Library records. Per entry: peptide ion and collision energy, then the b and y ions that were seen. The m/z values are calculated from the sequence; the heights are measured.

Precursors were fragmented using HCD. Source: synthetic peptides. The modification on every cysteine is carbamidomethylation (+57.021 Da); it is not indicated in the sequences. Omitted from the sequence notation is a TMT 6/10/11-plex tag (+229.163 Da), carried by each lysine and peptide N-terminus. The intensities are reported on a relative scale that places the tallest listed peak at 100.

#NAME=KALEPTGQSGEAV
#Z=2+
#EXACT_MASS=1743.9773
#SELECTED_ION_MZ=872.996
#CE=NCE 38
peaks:
900.592,"100" b4
642.390,"89" b8^2
778.938,"58" b11^2
714.417,"50" b10^2
771.549,"46" b3
685.906,"42" b9^2
578.361,"40" b7^2
587.428,"40" b1
658.465,"37" b2
549.850,"31" b6^2
189.123,"16" y2
1155.714,"12" b7
814.456,"11" b12^2
1098.692,"10" b6
118.086,"9" y1
1283.772,"8" b8
845.400,"6" y9
997.645,"4" b5
462.219,"1" y5

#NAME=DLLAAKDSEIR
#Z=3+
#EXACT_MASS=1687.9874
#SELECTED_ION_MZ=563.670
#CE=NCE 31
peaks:
288.203,"100" y2
701.403,"90" b9^2
593.366,"69" b7^2
504.278,"32" y4
175.119,"24" y1
757.945,"14" b10^2
345.197,"9" b1
535.852,"9" b6^2
672.906,"9" y10^2
636.882,"6" b8^2
458.281,"5" b2
559.822,"5" y8^2
571.365,"5" b3
616.364,"5" y9^2
524.303,"2" y7^2
642.402,"2" b4

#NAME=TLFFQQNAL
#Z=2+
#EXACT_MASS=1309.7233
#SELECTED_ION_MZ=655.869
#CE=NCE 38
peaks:
591.370,"100" b3
738.439,"46" b4
444.302,"30" b2
866.497,"27" b5
331.218,"11" b1
994.556,"6" b6
203.139,"5" y2
132.102,"3" y1
1108.599,"1" b7

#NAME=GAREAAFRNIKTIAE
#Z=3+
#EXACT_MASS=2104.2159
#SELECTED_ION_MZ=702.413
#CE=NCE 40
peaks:
148.060,"100" y1
219.098,"76" y2
731.933,"74" y11^2
544.812,"72" b8^2
120.081,"68" imm(F)
790.487,"64" y5
514.330,"58" b3
910.023,"48" y14^2
903.571,"44" y6
587.361,"42" y8^2
796.454,"40" y12^2
287.192,"38" b1
643.372,"38" b4
658.375,"38" b10^2
1017.614,"38" y7
932.515,"36" b7
601.833,"34" b9^2
358.229,"32" b2
466.761,"28" b7^2
714.410,"26" b5
874.504,"24" y13^2
322.190,"22" b4^2
257.669,"16" b3^2

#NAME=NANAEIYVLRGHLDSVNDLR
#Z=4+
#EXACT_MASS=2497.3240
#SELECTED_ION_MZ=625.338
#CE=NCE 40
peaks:
288.203,"100" y2
729.373,"72" b5
529.293,"54" b3
600.330,"46" b4
175.119,"34" y1
703.373,"30" y6
828.944,"30" y14^2
415.250,"26" b2
344.213,"18" b1
818.400,"18" y7
747.413,"14" y13^2
842.457,"14" b6
784.431,"11" b12^2
885.487,"10" y15^2
517.273,"9" y4
1125.565,"8" y10
715.901,"7" b11^2
931.484,"7" y8
697.879,"6" y12^2
1005.520,"5" b7
1068.543,"5" y9
599.327,"4" b14^3
616.341,"4" y5
687.391,"4" b10^2
898.486,"4" b14^2
950.008,"4" y16^2
403.230,"3" y3
641.337,"2" y11^2
775.411,"2" b19^3
534.775,"1" y9^2

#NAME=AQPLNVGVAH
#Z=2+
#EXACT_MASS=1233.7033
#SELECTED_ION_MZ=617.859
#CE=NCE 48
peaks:
429.266,"100" b2
156.077,"76" y1
301.207,"34" b1
753.446,"30" b5
227.114,"17" y2
639.403,"17" b4
526.319,"7" b3
909.536,"6" b7
852.514,"4" b6
326.182,"1" y3
383.204,"1" y4

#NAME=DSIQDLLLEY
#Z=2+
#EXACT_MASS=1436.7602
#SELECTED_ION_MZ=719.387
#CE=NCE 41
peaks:
788.399,"100" b5
901.483,"29" b6
545.313,"17" b3
432.229,"9" b2
1014.567,"8" b7
673.372,"6" b4
182.081,"5" y1
345.197,"3" b1

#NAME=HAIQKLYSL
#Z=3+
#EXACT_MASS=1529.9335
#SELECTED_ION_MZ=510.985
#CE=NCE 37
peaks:
518.837,"100" b5^2
438.266,"73" b2
575.379,"42" b6^2
367.229,"41" b1
551.350,"35" b3
340.208,"33" b4^2
219.134,"23" y2
132.102,"12" y1
219.637,"12" b2^2
276.179,"11" b3^2
656.911,"9" b7^2
184.118,"5" b1^2
679.409,"5" b4
852.539,"5" y5
980.598,"3" y6
700.427,"2" b8^2

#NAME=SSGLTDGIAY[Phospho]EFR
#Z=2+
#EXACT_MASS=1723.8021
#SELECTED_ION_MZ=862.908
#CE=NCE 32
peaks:
935.402,"100" y7
790.414,"92" b6
322.187,"45" y2
175.119,"30" y1
317.202,"23" b1
960.520,"21" b8
574.340,"19" b4
847.436,"19" b7
1031.557,"15" b9
461.256,"12" b3
1403.629,"12" b11
404.234,"11" b2
1151.477,"11" y9
675.387,"10" b5
765.297,"10" y5
1050.429,"8" y8
1321.582,"8" y11
1408.614,"8" y12
1550.698,"7" b12
451.230,"5" y3
694.260,"5" y4
878.381,"4" y6
1274.587,"4" b10
1264.561,"3" y10

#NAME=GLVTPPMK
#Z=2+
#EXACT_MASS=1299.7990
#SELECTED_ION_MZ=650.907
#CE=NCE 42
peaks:
701.422,"100" y4
400.276,"77" b2
499.344,"60" b3
604.369,"45" y3
600.392,"44" b4
287.192,"42" b1
376.276,"30" y1
802.469,"14" y5
507.316,"9" y2
351.215,"4" y4^2
901.538,"3" y6
697.445,"1" b5

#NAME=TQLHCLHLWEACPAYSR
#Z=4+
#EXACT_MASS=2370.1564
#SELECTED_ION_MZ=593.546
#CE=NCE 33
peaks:
593.304,"100" y5
560.300,"36" b7^2
616.842,"24" b8^2
516.605,"21" b10^3
297.156,"18" y5^2
809.922,"17" b11^2
540.284,"16" b11^3
774.403,"15" b10^2
473.590,"10" b9^3
425.214,"9" y3
496.251,"9" y4
709.882,"8" b9^2
753.335,"8" y6
824.372,"8" y7
572.361,"5" b3
175.119,"4" y1
435.229,"4" b5^2
491.771,"4" b6^2
953.415,"4" y8
355.213,"3" b4^2
373.869,"3" b7^3
377.171,"3" y6^2
411.564,"3" b8^3
459.276,"3" b2
982.534,"3" b6
262.151,"2" y2
709.419,"2" b4
869.450,"2" b5
889.937,"2" b12^2

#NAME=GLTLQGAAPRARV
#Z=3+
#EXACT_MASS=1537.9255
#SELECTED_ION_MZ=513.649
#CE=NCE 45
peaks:
501.326,"100" y4
400.276,"43" b2
614.407,"34" b4
287.192,"16" b1
799.488,"11" b6
570.336,"6" y11^2
742.466,"6" b5
797.474,"6" y8
345.224,"5" y3
598.378,"4" y5
299.693,"3" y5^2
870.525,"3" b7
925.533,"3" y9
274.187,"2" y2
463.270,"2" y9^2
519.811,"2" y10^2
597.861,"2" b10^2
1038.617,"2" y10
335.211,"1" y6^2
626.878,"1" y12^2
740.453,"1" y7

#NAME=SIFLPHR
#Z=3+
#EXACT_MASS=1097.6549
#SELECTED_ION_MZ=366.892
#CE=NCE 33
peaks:
430.286,"100" b2
409.231,"97" y3
175.119,"51" y1
577.355,"43" b3
317.202,"37" b1
312.178,"25" y2
205.119,"23" y3^2
522.315,"5" y4
156.593,"2" y2^2
690.439,"1" b4

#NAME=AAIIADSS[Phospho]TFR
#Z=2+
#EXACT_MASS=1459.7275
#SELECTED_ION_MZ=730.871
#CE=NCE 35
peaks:
784.477,"100" b6
485.328,"72" b3
372.244,"65" b2
301.207,"50" b1
175.119,"46" y1
598.413,"45" b4
669.450,"24" b5
423.235,"19" y3
322.187,"13" y2
871.509,"4" b7